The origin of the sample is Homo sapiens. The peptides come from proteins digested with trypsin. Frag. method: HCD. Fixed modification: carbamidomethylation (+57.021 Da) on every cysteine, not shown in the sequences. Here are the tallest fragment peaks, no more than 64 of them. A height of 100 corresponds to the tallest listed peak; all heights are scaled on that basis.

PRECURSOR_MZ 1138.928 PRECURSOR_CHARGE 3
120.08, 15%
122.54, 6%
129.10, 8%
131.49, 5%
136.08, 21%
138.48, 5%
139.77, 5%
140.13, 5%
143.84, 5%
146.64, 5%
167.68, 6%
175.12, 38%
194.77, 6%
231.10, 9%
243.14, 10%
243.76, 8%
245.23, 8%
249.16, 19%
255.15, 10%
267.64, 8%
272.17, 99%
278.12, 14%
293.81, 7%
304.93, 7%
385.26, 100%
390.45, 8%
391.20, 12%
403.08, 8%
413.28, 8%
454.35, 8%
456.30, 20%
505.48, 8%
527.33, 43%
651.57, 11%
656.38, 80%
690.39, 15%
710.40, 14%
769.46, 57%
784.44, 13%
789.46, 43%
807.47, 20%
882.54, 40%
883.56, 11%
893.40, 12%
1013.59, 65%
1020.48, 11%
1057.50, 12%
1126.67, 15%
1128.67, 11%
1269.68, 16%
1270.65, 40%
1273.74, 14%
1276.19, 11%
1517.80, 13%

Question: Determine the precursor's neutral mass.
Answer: 3413.762 Da; that is (m/z − 1.00728) times 3.

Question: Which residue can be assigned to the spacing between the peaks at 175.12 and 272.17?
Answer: The gap comes to 97.05. The residue that fits is proline (P), residue mass 97.05.

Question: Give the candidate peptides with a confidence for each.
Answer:
* YNLINEYFLVGVTEELEDFIMLLEAALPR: 99%

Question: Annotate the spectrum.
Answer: {"y1": 175.12, "y2": 272.17, "y3": 385.26, "y4": 456.30, "y5": 527.33, "y6": 656.38, "y7": 769.46, "y8": 882.54, "y9": 1013.59, "y10": 1126.67, "y11": 1273.74, "y13": 1517.80, "b2": 278.12, "b3": 391.20, "b8": 1057.50, "y2-NH3": 255.15, "b7-NH3": 893.40, "int. TE": 231.10, "int. EL": 243.14, "Imm-F": 120.08, "Imm-Y": 136.08}

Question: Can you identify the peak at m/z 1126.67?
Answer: m/z 1126.67 is labelled y10, which refers to the last 10 residues (IMLLEAALPR), charge 1+.

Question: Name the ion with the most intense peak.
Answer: The peak at m/z 385.26 comes from y3, that is, the last 3 residues (LPR), charge 1+.

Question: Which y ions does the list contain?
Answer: y1, y2, y3, y4, y5, y6, y7, y8, y9, y10, y11 and y13.

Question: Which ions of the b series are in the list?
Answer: b2, b3 and b8.